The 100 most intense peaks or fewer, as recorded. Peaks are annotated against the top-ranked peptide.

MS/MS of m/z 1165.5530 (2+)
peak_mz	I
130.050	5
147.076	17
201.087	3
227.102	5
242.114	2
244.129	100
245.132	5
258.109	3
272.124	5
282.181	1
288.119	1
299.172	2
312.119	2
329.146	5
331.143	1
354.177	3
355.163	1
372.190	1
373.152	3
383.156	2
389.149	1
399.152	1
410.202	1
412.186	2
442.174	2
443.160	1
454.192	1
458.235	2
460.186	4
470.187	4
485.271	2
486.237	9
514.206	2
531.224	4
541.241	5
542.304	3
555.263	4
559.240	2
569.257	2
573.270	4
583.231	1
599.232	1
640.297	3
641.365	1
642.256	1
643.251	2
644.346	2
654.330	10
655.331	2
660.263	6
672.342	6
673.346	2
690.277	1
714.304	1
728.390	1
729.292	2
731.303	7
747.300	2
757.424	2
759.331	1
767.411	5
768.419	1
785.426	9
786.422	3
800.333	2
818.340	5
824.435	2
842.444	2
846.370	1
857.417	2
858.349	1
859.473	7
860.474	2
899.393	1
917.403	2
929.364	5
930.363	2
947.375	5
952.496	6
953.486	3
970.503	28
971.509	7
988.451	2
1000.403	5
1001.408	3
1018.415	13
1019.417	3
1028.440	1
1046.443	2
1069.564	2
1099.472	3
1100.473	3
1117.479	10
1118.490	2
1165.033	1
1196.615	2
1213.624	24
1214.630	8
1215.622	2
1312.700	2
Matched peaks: 147.076 -> y1 +Q, 244.129 -> y2 +P, 372.190 -> y3 +Q, 641.365 -> y6 +VLG, 728.390 -> y7 +S, 1213.624 -> y12, 1312.700 -> y13 +V, 201.087 -> b2 +AE, 272.124 -> b3 +A, 531.224 -> b5 +MQ, 660.263 -> b6 +E, 731.303 -> b7 +A, 818.340 -> b8 +S, 947.375 -> b9 +E, 1018.415 -> b10 +A, 1117.479 -> b11 +V, 130.050 -> y1-NH3, 227.102 -> y2-NH3, 354.177 -> y3-H2O, 355.163 -> y3-NH3, 412.186 -> y4-NH3, 642.256 -> b6-H2O, 929.364 -> b9-H2O, 1000.403 -> b10-H2O, 1099.472 -> b11-H2O, 242.114 -> internal-PSG, 245.132 -> internal-ML, 258.109 -> internal-QE, 288.119 -> internal-EAS, 299.172 -> internal-LGQ, 329.146 -> internal-QEA, 331.143 -> internal-AMQ, 373.152 -> internal-PSGM, 389.149 -> internal-MQE, 460.186 -> internal-EAMQ, 486.237 -> internal-PSGML, 573.270 -> internal-PSGMLS, 930.363 -> b9-H2O 13C, 1001.408 -> b10-H2O 13C, 1019.417 -> b10 13C, 1100.473 -> b11-H2O 13C, 1118.490 -> b11 13C, 1214.630 -> y12 13C
Peptide: AEAMQEASEAVPSGMLSVLGQPQ, 99%
Modifications: none; Mass error: -0.7 ppm; Bonds covered: 14 of 22; Protein: Malonyl-CoA-acyl carrier protein transacylase, mitochondrial (MCAT, Q8IVS2); Location: 179-201; Protein's organism: Homo sapiens; Order not shown by the fragments: A1-E2, M4-Q5, P12-L16, V18-G20

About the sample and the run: This sample is of Homo sapiens origin. Tandem mass spectra were obtained by HCD.